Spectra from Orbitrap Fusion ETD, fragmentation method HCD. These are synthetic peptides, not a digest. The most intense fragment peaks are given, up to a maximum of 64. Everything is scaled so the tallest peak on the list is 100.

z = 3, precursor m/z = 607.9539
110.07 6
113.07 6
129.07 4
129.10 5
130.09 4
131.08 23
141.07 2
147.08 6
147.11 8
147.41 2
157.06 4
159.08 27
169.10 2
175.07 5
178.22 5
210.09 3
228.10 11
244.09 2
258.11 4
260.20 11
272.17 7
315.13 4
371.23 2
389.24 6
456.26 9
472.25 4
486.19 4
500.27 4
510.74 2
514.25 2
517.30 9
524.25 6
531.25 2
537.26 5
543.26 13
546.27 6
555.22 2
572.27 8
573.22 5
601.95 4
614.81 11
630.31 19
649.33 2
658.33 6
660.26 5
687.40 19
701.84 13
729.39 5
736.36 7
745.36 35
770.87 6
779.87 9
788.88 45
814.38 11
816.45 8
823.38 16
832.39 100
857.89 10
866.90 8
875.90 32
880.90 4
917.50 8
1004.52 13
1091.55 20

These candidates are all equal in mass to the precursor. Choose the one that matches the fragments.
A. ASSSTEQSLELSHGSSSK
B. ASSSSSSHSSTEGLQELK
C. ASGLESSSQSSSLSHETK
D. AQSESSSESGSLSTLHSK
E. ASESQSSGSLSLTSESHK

Answer: B, ASSSSSSHSSTEGLQELK. b and y ions that find a matching peak: 7 for A, 17 for B, 5 for C, 2 for D and 4 for E.

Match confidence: very strong
Labelled peaks:
* 110.07 = H immonium
* 129.10 = y1-H2O
* 130.09 = y1-NH3
* 131.08 = a2
* 141.07 = b2-H2O
* 147.08 = int SS-CO
* 147.11 = y1
* 157.06 = int SS-H2O
* 159.08 = b2
* 175.07 = int SS
* 228.10 = b3-H2O
* 258.11 = int QE
* 260.20 = y2
* 315.13 = b4-H2O
* 371.23 = y3-H2O
* 389.24 = y3
* 500.27 = y4-NH3
* 517.30 = y4
* 601.95 = precursor-H2O+++
* 614.81 = y11++
* 658.33 = y12++
* 687.40 = y6
* 701.84 = y13++
* 736.36 = y14-H2O++
* 745.36 = y14++
* 779.87 = y15-H2O++
* 788.88 = y15++
* 816.45 = y7
* 823.38 = y16-H2O++
* 832.39 = y16++
* 866.90 = y17-H2O++
* 875.90 = y17++
* 917.50 = y8
* 1004.52 = y9
* 1091.55 = y10